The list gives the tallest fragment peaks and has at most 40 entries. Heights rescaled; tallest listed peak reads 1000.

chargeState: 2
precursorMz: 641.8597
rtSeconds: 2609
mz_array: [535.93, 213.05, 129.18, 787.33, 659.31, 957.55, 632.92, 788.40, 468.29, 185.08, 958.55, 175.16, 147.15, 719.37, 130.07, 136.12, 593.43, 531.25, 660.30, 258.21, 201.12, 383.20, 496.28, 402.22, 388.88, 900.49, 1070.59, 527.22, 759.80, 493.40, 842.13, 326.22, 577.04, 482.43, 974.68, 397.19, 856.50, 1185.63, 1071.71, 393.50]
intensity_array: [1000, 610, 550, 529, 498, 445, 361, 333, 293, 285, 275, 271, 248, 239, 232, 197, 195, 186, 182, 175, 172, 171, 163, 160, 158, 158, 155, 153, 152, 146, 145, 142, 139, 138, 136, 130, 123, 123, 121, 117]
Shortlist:
- PDLGLKQENIR (confidence 0.99)
Calculated monoisotopic mass: 1281.7041 Da; Bond coverage: 9 of 10; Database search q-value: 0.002; Cleavage: one end was not made by the enzyme
Peak labels:
  175.16 y1
  185.08 a2
  213.05 b2
  326.22 b3
  383.20 b4
  402.22 y3
  468.29 a5
  496.28 b5
  531.25 y4
  535.93 y9++
  593.43 y10++
  632.92 prec-H2O++
  659.31 y5
  660.30 y5 13C
  787.33 y6
  788.40 y6 13C
  900.49 y7
  957.55 y8
  958.55 y8 13C
  1070.59 y9
  1071.71 y9 13C
  1185.63 y10

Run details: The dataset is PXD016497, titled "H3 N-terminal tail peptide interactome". Species sampled: Xenopus laevis. Experimental condition: material: egg extract; extract: biotinylated H3.3 N-terminal tail peptide pull-down, streptavidin beads. The protease here was trypsin. MS instrument: Orbitrap Fusion | fragmentation: HCD. Fragments were measured at unit resolution, so match them within 0.5 m/z.